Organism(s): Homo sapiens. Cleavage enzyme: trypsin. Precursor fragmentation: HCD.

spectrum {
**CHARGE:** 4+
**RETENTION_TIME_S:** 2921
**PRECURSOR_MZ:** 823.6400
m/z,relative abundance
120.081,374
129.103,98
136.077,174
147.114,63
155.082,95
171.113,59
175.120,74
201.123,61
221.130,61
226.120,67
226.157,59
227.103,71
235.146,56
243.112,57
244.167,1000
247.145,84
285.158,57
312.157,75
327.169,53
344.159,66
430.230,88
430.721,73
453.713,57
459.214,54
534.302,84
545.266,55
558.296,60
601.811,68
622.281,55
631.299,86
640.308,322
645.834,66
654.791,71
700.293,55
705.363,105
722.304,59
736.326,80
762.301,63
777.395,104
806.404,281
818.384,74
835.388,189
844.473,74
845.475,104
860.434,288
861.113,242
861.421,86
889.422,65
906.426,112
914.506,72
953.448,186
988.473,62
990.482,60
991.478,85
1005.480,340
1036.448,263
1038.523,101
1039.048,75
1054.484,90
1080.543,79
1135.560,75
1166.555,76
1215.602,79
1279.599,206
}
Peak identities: 147.11 is y1, 244.17 is y2, 430.23 is y4, 558.30 is y5, 705.36 is y6, 806.40 is y7, 953.45 is y8, 1054.48 is y9, 1279.60 is y12, 640.31 is y12^2+, 201.12 is b2, 459.21 is b4, 622.28 is b5, 736.33 is b6, 835.39 is b7, 906.43 is b8, 1005.48 is b9, 129.10 is y1-18, 226.16 is y2-18, 1215.60 is y12-64, 631.30 is y12-18^2+, 312.16 is b3-18, 988.47 is b9-17, 155.08 is internal PG, 171.11 is internal VA, 226.12 is internal PGA, 243.11 is internal NQ, 247.15 is internal VF, 285.16 is internal NVA, 327.17 is internal PGAT, 344.16 is internal TNQ, 120.08 is immonium F, 136.08 is immonium Y
Candidate: ISEEYNVAVFVTNQMTADPGATM(ox)TFQADPK
Conf.: almost certain
Intensity explained: 63%
Bonds covered: 16 of 29
Source protein: Meiotic recombination protein DMC1/LIM15 homolog (DMC1, Q14565)
Residues: 256-285
Protein's organism: Homo sapiens